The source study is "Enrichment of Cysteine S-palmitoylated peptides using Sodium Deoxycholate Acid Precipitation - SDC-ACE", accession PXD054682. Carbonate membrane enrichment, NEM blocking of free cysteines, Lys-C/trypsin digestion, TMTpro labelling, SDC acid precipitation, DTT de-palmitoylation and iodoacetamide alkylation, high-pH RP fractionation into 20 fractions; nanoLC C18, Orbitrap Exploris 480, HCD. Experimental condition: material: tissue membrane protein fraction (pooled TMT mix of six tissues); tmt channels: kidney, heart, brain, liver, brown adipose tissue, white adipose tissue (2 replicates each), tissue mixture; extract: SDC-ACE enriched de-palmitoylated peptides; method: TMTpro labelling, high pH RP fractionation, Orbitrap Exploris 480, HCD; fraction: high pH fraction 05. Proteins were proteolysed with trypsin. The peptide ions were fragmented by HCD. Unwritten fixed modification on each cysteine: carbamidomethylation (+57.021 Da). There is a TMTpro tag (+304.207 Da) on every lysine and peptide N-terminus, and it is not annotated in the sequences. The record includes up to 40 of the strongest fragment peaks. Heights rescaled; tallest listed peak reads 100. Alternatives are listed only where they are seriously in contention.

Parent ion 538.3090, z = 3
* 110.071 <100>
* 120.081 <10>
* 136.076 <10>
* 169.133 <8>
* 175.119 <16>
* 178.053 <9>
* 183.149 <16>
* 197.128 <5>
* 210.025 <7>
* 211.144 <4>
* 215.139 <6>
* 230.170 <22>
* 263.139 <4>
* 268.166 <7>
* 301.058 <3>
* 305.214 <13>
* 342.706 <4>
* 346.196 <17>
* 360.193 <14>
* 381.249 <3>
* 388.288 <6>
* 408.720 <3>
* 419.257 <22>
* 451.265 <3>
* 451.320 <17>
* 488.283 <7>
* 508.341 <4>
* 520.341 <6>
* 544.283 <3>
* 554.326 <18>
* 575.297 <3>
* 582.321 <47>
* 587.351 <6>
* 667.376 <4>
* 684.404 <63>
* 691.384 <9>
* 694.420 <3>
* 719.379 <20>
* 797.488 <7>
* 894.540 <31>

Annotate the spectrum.
mz,ion
110.071,Imm-H
684.404,y6
582.321,b2
894.540,y8
419.257,b1
719.379,b3
554.326,a2
183.149,PL-CO internal
175.119,y1
360.193,b3++
305.214,intact tag
136.076,Imm-Y
691.384,a3
169.133,PV-CO internal
268.166,PVA internal
488.283,y4
797.488,y7
587.351,y5
197.128,PV internal
211.144,PL internal
342.706,y6++
667.376,y6-NH3
408.720,b4++
381.249,LPVA internal

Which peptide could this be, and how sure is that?
NYHPLPVALER (confident)

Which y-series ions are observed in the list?
y1, y4, y5, y6, y7 and y8.

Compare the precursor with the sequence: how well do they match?
The calculated m/z is 538.3092, so the error is -0.4 ppm.

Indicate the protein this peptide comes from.
Ornithine aminotransferase, mitochondrial (Oat, P29758, Mus musculus), residues 54 to 64.

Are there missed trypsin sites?
The peptide contains none.